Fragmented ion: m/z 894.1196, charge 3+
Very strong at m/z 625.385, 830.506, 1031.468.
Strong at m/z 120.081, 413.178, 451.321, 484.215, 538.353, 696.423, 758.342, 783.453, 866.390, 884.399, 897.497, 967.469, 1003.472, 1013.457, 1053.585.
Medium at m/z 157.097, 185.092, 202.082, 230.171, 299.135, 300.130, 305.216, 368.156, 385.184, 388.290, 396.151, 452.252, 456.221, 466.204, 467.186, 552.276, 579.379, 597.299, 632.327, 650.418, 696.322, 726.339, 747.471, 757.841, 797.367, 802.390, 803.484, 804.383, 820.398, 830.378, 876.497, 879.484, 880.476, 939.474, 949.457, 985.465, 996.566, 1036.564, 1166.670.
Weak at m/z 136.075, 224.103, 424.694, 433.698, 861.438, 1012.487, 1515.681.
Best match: [TMTpro]-M[Oxidation]EDTSFPSGGNAIGVNSASSK[TMTpro] 99%
Modifications: a TMTpro tag on the N-terminus, oxidation on M1 and a TMTpro tag on K21; Precursor mass error: +2.3 ppm; Intensity explained: 64%; Bond coverage: 14 of 20; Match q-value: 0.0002; From protein: Protein enabled homolog (ENAH, Q8N8S7); Protein positions: 407-427; Species: Homo sapiens
Matched peaks: {"1031.468": "b6", "625.385": "y3", "451.321": "y1", "484.215": "PSGGNA internal", "897.497": "y6", "538.353": "y2", "884.399": "b5", "1053.585": "y8", "696.423": "y4", "120.081": "immonium F", "413.178": "PSGGN internal", "1013.457": "b6-18", "783.453": "y5", "967.469": "b6-64", "1003.472": "a6", "866.390": "b5-18", "696.322": "b3", "797.367": "b4", "820.398": "b5-64", "305.216": "whole tag", "202.082": "NS internal", "1036.564": "y8-17", "299.135": "PSGG internal", "157.097": "GV internal", "300.130": "GGNA internal", "880.476": "y6-17", "185.092": "PS internal", "879.484": "y6-18", "996.566": "y7", "452.252": "b1", "1166.670": "y9"}

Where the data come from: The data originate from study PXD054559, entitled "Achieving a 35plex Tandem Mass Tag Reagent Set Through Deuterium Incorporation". The sample originates from Homo sapiens. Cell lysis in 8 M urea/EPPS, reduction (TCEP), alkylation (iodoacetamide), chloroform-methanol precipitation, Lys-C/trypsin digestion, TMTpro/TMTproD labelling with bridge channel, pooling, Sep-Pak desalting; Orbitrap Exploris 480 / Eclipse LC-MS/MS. Recorded for this sample: material: cells. Protease: trypsin. For these spectra the fragmentation method was HCD.